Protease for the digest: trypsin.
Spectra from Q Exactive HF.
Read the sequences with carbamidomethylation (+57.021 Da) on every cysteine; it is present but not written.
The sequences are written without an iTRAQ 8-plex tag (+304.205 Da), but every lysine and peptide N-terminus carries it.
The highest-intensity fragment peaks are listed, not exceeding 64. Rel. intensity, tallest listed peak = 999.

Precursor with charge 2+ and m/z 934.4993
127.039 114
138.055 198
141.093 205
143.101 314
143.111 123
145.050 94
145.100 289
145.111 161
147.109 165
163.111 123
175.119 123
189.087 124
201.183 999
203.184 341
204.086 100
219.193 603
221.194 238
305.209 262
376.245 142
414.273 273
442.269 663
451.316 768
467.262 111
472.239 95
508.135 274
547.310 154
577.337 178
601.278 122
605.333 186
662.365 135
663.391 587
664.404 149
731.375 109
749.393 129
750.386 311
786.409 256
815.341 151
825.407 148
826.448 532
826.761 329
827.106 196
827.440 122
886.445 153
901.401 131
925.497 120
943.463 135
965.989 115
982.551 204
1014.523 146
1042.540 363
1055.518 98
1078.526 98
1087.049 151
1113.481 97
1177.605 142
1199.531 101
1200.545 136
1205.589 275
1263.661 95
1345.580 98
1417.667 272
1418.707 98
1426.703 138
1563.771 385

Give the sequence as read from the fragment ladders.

Precursor: m/z 934.4993; charge: 2+; neutral mass: 1866.984 Da.

y ions, from the C-terminus, starting at water plus a proton (19.018):
y1 451.316: +432.298 = K(+304.21)
y3 663.391: +212.075 = a gap, perhaps D + P
y4 826.448: +163.057 = Y
y? 982.551: +156.103 = a gap, perhaps R, or G + V
y? 1263.661: +281.110 = a gap that this step does not resolve
Intact peptide (MH+) less the final y ion: 604.33 = a gap, perhaps H + Y, or N + W, after taking off the terminal +304.21

b series, reading in from the N-terminus, initial value a proton (1.007):
b1 442.269: +441.262 = H with the terminal +304.21
b2 605.333: +163.064 = Y
b3 662.365: +57.032 = G
b4 749.393: +87.028 = S
b5 886.445: +137.052 = H
b6 943.463: +57.018 = G
b7 1042.540: +99.077 = V
b8 1205.589: +163.049 = Y
b10 1417.667: +212.078 = a gap, perhaps D + P
Delta (MH+ - H2O - last b): 432.31 = K(+304.21)

Putting the steps together: HYGSHGVY<212.078>K. This is not a full sequence.

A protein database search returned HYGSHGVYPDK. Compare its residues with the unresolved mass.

212.078: PD, 212.080 by calculation
Whole peptide: calculated 1866.984 Da, measured 1866.984.

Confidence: 0.99
Fragment annotation:
305.209 → cleaved tag
414.273 → a_1
442.269 → b_1
451.316 → y_1
472.239 → b_6^2
577.337 → a_2
605.333 → b_2
662.365 → b_3
663.391 → y_3
731.375 → b_4-H2O
749.393 → b_4
826.448 → y_4
886.445 → b_5
925.497 → precursor-H2O^2
943.463 → b_6
982.551 → y_6
1042.540 → b_7
1177.605 → a_8
1205.589 → b_8
1263.661 → y_9
1417.667 → b_10
1426.703 → y_10